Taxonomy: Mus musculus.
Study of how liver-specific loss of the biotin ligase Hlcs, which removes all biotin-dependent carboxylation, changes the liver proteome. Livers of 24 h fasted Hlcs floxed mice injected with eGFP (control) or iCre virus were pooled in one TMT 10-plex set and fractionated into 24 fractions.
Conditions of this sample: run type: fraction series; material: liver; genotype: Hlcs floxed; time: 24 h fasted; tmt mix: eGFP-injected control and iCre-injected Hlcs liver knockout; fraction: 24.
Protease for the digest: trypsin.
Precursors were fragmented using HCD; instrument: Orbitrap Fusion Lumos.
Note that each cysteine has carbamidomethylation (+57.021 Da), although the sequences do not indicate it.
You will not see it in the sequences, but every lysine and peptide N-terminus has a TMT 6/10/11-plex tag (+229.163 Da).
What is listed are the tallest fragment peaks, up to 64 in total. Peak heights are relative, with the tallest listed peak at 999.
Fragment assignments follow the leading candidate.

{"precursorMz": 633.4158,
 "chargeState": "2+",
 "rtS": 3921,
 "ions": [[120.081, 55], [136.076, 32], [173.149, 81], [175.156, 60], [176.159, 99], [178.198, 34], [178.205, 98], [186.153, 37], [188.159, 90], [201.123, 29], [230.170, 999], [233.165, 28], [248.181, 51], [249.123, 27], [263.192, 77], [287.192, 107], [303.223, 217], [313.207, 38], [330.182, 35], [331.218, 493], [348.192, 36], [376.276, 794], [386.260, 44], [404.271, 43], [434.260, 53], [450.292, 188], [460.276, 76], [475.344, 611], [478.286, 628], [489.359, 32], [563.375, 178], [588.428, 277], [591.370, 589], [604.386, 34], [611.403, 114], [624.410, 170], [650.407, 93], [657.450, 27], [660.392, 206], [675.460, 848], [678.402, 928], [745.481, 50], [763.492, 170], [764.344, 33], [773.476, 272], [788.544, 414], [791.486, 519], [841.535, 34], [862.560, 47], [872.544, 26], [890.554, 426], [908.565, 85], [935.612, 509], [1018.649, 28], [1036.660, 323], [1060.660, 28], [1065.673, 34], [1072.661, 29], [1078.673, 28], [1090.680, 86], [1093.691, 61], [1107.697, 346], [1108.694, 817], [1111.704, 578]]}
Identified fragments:
- y1, 376.276
- y2, 475.344
- y3, 588.428
- y4, 675.460
- y5, 788.544
- y6, 935.612
- b1, 331.218
- b2, 478.286
- b3, 591.370
- b4, 678.402
- b5, 791.486
- b6, 890.554
- y4-H2O, 657.450
- y5-NH3²⁺, 386.260
- b2-H2O, 460.276
- b4-H2O, 660.392
- b5-H2O, 773.476
- b6-H2O, 872.544
- a1, 303.223
- a2, 450.292
- a3, 563.375
- a4, 650.407
- a5, 763.492
- a6, 862.560
- prec-H2O²⁺, 624.410
- internal LS, 201.123
- internal FLS-H2O, 330.182
- internal FLS, 348.192
- immonium F, 120.081
- intact tag, 230.170
Candidates:
* TFLSIVK (confidence 0.99)
Mods: only the fixed ones
Monoisotopic mass: 1264.8161 Da
Mass error: +0.8 ppm
Explained intensity: 73%
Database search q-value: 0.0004
Organism: Mus musculus
Neutral mass: 1264.817 Da
Order not fixed by the main ion series: none